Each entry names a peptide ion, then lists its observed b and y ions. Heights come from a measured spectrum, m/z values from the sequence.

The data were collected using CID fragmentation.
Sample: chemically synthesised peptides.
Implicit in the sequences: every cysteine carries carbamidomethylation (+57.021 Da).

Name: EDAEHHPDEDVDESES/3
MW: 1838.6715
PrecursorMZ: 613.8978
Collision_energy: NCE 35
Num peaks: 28
235.092 8 y2
245.077 7 b2
316.114 1 b3
322.124 13 y3
360.141 1 b6²⁺
445.157 1 b4
451.167 5 y4
466.181 10 b8²⁺
566.194 10 y5
582.215 5 b5
588.215 11 b10²⁺
637.750 59 b11²⁺
665.262 1 y6
695.263 98 b12²⁺
698.268 1 y12²⁺
719.274 14 b6
759.784 564 b13²⁺
780.289 6 y7
798.308 3 y14²⁺
803.300 370 b14²⁺
816.327 1 b7
855.822 1 y15²⁺
867.822 999 b15²⁺
909.332 1 y8
931.354 1 b8
1060.397 3 b9
1175.424 2 b10
1274.492 1 b11

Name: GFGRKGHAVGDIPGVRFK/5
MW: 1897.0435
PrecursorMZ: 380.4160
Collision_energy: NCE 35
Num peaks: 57
147.113 4 y1
182.776 1 b5³⁺
183.788 1 y4³⁺
205.097 24 b2
209.614 1 b4²⁺
225.645 1 y3²⁺
235.147 146 y6³⁺
247.470 5 b7³⁺
262.119 22 b3
271.149 21 b8³⁺
272.841 2 y7³⁺
273.661 1 b5²⁺
275.179 2 y4²⁺
294.181 9 y2
302.172 1 b6²⁺
303.690 28 y5²⁺
304.172 122 b9³⁺
311.184 1 y8³⁺
323.179 11 b10³⁺
330.191 6 y9³⁺
352.216 999 y6²⁺
361.521 144 b11³⁺
363.213 28 y10³⁺
370.701 58 b7²⁺
386.893 3 y11³⁺
399.216 10 b12³⁺
406.220 355 b8²⁺
408.758 129 y7²⁺
418.220 4 b4
431.567 3 b13³⁺
432.579 8 y12³⁺
450.282 17 y3
450.574 17 b14³⁺
451.586 7 y13³⁺
455.754 38 b9²⁺
466.272 26 y8²⁺
483.597 2 b15³⁺
484.265 10 b10²⁺
494.782 351 y9²⁺
535.630 5 b16³⁺
541.778 585 b11²⁺
544.317 20 y10²⁺
546.315 2 b5
546.318 2 y15³⁺
549.351 14 y4
565.325 1 y16³⁺
579.835 7 y11²⁺
584.653 10 b17³⁺
598.320 78 b12²⁺
603.336 1 b6
606.372 42 y5
614.348 1 y17³⁺
675.357 1 b14²⁺
703.425 67 y6
740.395 1 b7
811.432 1 b8
816.509 1 y7

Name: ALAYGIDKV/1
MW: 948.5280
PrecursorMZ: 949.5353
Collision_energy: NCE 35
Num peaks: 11
361.208 180 y3
419.229 85 b4
474.292 138 y4
476.250 482 b5
531.314 484 y5
589.334 481 b6
694.377 999 y6
704.361 484 b7
765.414 735 y7
832.456 303 b8
878.498 42 y8

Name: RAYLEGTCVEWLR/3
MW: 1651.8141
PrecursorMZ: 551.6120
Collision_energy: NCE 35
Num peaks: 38
175.119 144 y1
196.108 2 b3²⁺
228.146 14 b2
237.645 4 y3²⁺
252.650 6 b4²⁺
288.203 147 y2
302.166 58 y4²⁺
317.171 21 b5²⁺
345.682 20 b6²⁺
351.700 83 y5²⁺
391.209 35 b3
396.206 192 b7²⁺
431.716 135 y6²⁺
474.282 999 y3
476.221 273 b8²⁺
482.239 89 y7²⁺
504.293 108 b4
510.750 135 y8²⁺
525.755 562 b9²⁺
575.271 29 y9²⁺
590.277 557 b10²⁺
603.325 687 y4
631.814 26 y10²⁺
633.336 175 b5
683.316 293 b11²⁺
690.357 73 b6
702.393 357 y5
713.345 19 y11²⁺
739.858 444 b12²⁺
791.405 89 b7
862.424 149 y6
951.435 63 b8
963.472 7 y7
1020.493 14 y8
1050.504 38 b9
1149.536 1 y9
1179.546 8 b10
1365.626 1 b11

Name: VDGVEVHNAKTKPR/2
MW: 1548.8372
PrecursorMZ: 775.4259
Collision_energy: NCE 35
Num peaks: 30
272.124 55 b3
272.172 55 y2
371.193 2 b4
400.267 46 y3
476.278 52 y8²⁺
500.235 36 b5
501.314 91 y4
525.272 1 b10²⁺
525.812 109 y9²⁺
590.333 52 y10²⁺
599.304 19 b6
629.409 72 y5
639.844 28 b12²⁺
639.867 28 y11²⁺
668.378 999 y12²⁺
700.446 86 y6
725.892 45 y13²⁺
736.362 107 b7
814.489 168 y7
850.405 38 b8
921.442 40 b9
951.548 290 y8
1049.537 40 b10
1050.617 126 y9
1150.585 11 b11
1179.659 67 y10
1278.680 53 b12
1278.728 53 y11
1335.749 3 y12
1375.733 5 b13

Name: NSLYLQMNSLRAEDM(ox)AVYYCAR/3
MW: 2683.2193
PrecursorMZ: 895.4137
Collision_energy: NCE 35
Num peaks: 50
285.129 1 y4²⁺
315.166 42 b3
366.660 2 y5²⁺
406.187 69 y3
416.195 3 y6²⁺
451.713 4 y7²⁺
478.230 40 b4
525.231 17 y8²⁺
569.250 322 y4
582.744 9 y9²⁺
591.314 18 b5
660.840 43 b11²⁺
696.359 18 b12²⁺
719.372 49 b6
732.313 999 y5
760.835 209 y12²⁺
760.880 209 b13²⁺
817.377 84 y13²⁺
818.393 104 b14²⁺
831.382 187 y6
850.413 53 b7
860.893 75 y14²⁺
902.419 64 y7
917.914 80 y15²⁺
927.430 635 b16²⁺
964.456 126 b8
976.964 787 b17²⁺
983.434 184 y16²⁺
1047.464 318 y17²⁺
1049.454 106 y8
1051.488 34 b9
1058.495 368 b18²⁺
1104.006 313 y18²⁺
1140.027 128 b19²⁺
1164.481 125 y9
1164.572 125 b10
1185.537 400 y19²⁺
1220.042 28 b20²⁺
1242.079 41 y20²⁺
1255.561 72 b21²⁺
1285.595 13 y21²⁺
1293.524 21 y10
1320.673 40 b11
1364.561 36 y11
1391.710 15 b12
1520.662 29 y12
1520.753 29 b13
1633.746 2 y13
1635.780 9 b14
1782.815 2 b15

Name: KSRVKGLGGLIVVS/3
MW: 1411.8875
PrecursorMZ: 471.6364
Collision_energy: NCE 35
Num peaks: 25
186.621 1 b3²⁺
205.118 104 y2
216.134 1 b2
236.156 1 b4²⁺
300.203 3 b5²⁺
304.187 11 y3
328.714 2 b6²⁺
372.235 5 b3
385.256 5 b7²⁺
413.767 2 b8²⁺
417.271 2 y4
442.277 2 b9²⁺
471.803 1 y10²⁺
498.819 17 b10²⁺
530.355 1 y5
555.361 172 b11²⁺
587.376 7 y6
604.896 999 b12²⁺
757.482 1 y8
769.504 1 b7
814.503 3 y9
826.526 1 b8
883.547 1 b9
996.631 1 b10
1109.715 1 b11

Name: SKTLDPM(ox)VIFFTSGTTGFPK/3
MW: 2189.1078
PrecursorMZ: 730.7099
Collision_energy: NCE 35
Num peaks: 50
216.134 8 b2
244.166 145 y2
273.150 7 b5²⁺
275.155 9 y5²⁺
317.182 10 b3
321.676 7 b6²⁺
325.679 19 y6²⁺
354.190 10 y7²⁺
391.234 162 y3
395.194 14 b7²⁺
397.706 14 y8²⁺
430.266 32 b4
444.728 36 b8²⁺
448.230 72 y9²⁺
448.255 72 y4
501.270 151 b9²⁺
545.293 69 b5
549.303 91 y5
574.805 149 b10²⁺
595.298 84 y11²⁺
642.346 53 b6
648.339 210 b11²⁺
650.351 121 y6
698.863 313 b12²⁺
701.374 45 y13²⁺
707.372 339 y7
742.379 162 b13²⁺
770.889 28 b14²⁺
774.892 40 y14²⁺
789.381 26 b7
794.404 195 y8
821.413 99 b15²⁺
871.937 128 b16²⁺
880.932 29 y16²⁺
888.450 85 b8
895.452 190 y9
900.448 361 b17²⁺
937.474 70 y17²⁺
973.982 999 b18²⁺
987.998 89 y18²⁺
1001.534 83 b9
1022.508 69 b19²⁺
1042.520 79 y10
1052.045 18 y19²⁺
1148.602 36 b10
1189.589 49 y11
1295.670 26 b11
1302.673 12 y12
1396.718 3 b12
1483.750 2 b13